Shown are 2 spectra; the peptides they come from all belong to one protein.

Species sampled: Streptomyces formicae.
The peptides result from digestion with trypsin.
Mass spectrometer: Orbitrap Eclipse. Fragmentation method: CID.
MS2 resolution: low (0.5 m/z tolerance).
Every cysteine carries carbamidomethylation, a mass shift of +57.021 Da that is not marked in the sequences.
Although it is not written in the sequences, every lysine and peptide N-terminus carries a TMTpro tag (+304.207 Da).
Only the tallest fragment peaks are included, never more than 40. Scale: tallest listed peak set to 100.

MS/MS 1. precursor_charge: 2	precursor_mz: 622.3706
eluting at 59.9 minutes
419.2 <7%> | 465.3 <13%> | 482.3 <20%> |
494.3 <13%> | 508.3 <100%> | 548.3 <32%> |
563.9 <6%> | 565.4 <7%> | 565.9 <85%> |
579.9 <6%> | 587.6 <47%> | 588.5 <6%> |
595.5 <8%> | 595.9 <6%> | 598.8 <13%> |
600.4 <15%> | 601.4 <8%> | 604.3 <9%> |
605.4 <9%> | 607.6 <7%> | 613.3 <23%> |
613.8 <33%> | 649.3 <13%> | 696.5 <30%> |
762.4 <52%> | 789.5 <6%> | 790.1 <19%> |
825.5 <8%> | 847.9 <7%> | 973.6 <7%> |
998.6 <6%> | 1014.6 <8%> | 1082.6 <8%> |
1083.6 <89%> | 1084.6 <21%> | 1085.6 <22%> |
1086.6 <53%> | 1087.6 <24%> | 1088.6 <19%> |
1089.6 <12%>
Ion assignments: 419.2 b1+, 465.3 y4-NH3+, 482.3 y4+, 508.3 b6++, 548.3 b2+, 595.5 y5+, 613.8 prec-H2O++, 649.3 b3+, 696.5 y6+, 762.4 b4+, 825.5 y7+, 998.6 b6-NH3+
Sequence: NETIPRPI
Probability: 0.99

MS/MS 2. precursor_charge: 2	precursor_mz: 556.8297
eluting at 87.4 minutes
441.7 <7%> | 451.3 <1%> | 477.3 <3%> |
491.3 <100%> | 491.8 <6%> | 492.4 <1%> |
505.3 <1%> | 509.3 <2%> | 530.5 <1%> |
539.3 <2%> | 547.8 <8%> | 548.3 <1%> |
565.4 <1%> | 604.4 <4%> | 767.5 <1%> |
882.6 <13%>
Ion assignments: 477.3 a2+, 491.3 y4-H2O+, 547.8 prec-H2O++, 604.4 b3+, 767.5 b4+, 882.6 b5+
Sequence: TVVYDVL
Probability: 0.98

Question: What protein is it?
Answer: DNA-directed RNA polymerase subunit beta' (rpoC, A0ABY3WDV2).

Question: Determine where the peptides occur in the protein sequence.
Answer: TVVYDVL (481-487), NETIPRPI (829-836).

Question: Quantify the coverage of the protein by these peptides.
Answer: They account for 15 of the protein's 1304 residues (1%).